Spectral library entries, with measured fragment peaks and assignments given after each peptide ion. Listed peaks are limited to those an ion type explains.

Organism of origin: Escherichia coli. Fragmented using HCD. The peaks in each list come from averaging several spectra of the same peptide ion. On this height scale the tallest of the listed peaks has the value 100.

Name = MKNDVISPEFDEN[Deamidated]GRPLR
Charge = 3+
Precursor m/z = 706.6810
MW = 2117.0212
175.119 ... 64 = y1
201.123 ... 16 = internal-IS
227.102 ... 19 = internal-PE
230.077 ... 51 = internal-ND
243.116 ... 17 = b2-17
260.142 ... 75 = b2
299.693 ... 22 = y5^2+
374.185 ... 34 = b3
385.256 ... 50 = y3
489.206 ... 36 = b4
560.286 ... 16 = a5
588.282 ... 17 = b5
598.378 ... 100 = y5
665.822 ... 19 = y11^2+
709.337 ... 27 = y12^2+
713.407 ... 26 = y6
733.265 ... 23 = internal-PEFDEN[Deamidated]
765.883 ... 24 = y13^2+
842.445 ... 29 = y7
929.946 ... 20 = y16^2+
930.446 ... 34 = y16^2+ 13C
Reliability: confident

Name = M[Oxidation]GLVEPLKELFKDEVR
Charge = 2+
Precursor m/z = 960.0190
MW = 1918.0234
143.118 ... 12 = internal-GL-28
171.113 ... 10 = internal-GL
175.119 ... 23 = y1
205.064 ... 18 = b2
254.150 ... 11 = b3-64
274.187 ... 18 = y2
290.153 ... 16 = a3
318.148 ... 41 = b3
391.198 ... 23 = internal-FKD
403.231 ... 17 = y3
417.217 ... 12 = b4
518.262 ... 10 = y4
687.395 ... 28 = y11^2+
742.911 ... 9 = y12-18^2+
751.916 ... 9 = y12^2+
906.508 ... 12 = y7
928.022 ... 100 = p-64^2+
951.510 ... 11 = p-17^2+
1035.545 ... 14 = y8
1163.643 ... 9 = y9
1373.780 ... 56 = y11
1502.825 ... 17 = y12
Reliability: confident

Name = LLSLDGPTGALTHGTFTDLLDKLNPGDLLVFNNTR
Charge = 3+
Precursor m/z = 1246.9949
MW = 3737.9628
296.198 ... 19 = b3-18
314.208 ... 24 = b3
504.255 ... 13 = y4
542.322 ... 13 = b5
651.323 ... 37 = y5
750.392 ... 25 = y6
800.948 ... 23 = y14^2+
863.476 ... 21 = y7
976.562 ... 50 = y8
1091.583 ... 12 = y9
1148.609 ... 17 = y10
1171.615 ... 17 = y33^3+
1181.643 ... 15 = b23-18^2+
1190.651 ... 27 = b23^2+
1228.643 ... 12 = y11-17
1232.151 ... 16 = y22^2+
1232.656 ... 26 = y22^2+ 13C
1241.328 ... 32 = p-17^3+
1276.689 ... 14 = b13
1300.684 ... 17 = y23^2+
1351.210 ... 17 = y24^2+
1359.708 ... 100 = y12
1407.746 ... 15 = y25^2+
1471.777 ... 14 = y27^2+
1472.787 ... 63 = y13
1570.828 ... 20 = y29^2+
1599.339 ... 25 = y30^2+
1656.852 ... 17 = y31^2+
1715.910 ... 15 = y15
2139.109 ... 13 = b21
Reliability: confident